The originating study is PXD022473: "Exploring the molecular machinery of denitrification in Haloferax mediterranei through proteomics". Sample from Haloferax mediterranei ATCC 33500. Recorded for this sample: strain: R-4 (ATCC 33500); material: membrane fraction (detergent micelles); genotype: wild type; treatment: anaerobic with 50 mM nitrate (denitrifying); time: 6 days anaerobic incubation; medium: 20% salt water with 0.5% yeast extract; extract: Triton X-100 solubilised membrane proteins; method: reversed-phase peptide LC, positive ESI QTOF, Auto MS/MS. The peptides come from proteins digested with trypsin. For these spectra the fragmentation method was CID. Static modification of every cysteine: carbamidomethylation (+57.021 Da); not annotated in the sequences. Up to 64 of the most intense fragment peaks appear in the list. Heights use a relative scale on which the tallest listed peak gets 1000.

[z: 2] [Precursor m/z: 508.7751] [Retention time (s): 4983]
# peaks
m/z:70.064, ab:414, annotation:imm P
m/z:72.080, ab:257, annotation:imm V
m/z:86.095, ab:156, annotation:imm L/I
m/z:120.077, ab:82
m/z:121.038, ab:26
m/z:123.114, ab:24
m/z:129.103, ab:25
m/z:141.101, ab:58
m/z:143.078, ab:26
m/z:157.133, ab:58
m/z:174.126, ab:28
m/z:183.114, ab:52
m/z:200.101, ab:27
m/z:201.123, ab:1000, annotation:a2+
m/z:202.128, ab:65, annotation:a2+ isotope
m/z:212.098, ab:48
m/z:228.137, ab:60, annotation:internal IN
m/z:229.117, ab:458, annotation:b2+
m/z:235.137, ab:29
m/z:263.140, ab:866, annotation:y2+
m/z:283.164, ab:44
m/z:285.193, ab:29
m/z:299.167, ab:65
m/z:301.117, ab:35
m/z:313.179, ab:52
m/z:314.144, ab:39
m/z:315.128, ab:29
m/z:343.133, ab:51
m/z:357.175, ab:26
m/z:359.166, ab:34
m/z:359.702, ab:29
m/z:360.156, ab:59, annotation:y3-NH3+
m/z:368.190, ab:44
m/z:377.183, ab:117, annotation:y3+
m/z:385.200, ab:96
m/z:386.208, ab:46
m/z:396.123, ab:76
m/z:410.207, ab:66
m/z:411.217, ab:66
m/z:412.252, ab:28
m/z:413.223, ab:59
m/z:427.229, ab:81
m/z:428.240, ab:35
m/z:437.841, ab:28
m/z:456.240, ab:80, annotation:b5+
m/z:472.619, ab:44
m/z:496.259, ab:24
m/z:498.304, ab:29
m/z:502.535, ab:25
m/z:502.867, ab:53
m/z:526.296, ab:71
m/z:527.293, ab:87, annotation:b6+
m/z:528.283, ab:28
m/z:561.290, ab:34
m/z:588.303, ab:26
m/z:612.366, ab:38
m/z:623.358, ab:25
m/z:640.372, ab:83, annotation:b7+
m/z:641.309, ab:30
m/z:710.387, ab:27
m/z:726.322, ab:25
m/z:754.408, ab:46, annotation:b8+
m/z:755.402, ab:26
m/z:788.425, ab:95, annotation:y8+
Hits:
- DIVGAAINPF 95%
Explained intensity: 65%; Bonds covered: 5 of 9; From protein: A-type ATP synthase subunit B (atpB, I3R1D2); Residues: 108-117; Taxon: Haloferax mediterranei; Specificity: one end was not made by the enzyme